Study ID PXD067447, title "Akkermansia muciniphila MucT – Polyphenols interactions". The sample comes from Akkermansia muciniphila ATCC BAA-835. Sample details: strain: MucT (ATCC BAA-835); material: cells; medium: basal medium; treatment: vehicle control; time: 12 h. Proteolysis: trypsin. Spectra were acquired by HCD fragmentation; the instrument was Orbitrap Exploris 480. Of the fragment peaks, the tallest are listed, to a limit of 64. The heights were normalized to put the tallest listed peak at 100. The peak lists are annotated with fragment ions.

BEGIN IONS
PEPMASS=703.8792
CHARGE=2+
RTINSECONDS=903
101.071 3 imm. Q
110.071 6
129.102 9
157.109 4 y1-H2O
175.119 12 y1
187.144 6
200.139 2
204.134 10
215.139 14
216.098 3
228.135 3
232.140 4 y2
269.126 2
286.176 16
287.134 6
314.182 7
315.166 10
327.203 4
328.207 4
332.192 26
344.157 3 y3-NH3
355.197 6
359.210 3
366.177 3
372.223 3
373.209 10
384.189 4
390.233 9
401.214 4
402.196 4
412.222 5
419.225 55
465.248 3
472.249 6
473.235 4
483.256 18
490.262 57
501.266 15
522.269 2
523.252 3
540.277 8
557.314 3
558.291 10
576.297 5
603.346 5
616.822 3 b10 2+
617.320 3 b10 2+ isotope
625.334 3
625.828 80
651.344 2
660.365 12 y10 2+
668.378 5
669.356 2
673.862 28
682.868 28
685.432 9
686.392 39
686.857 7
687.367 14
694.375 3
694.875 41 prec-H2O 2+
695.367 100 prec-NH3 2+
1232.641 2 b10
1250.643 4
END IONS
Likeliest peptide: SYIRELQREGR
Estimated probability: 0.90
PTMs: none
Molecular formula: C59H99N21O19
Mass error: +0.9 ppm
Matched intensity: 24%
Backbone bonds with an ion: 3 of 10
From protein: Trigger factor (tig, B2UQZ3)
Location: 398-408
Species: Akkermansia muciniphila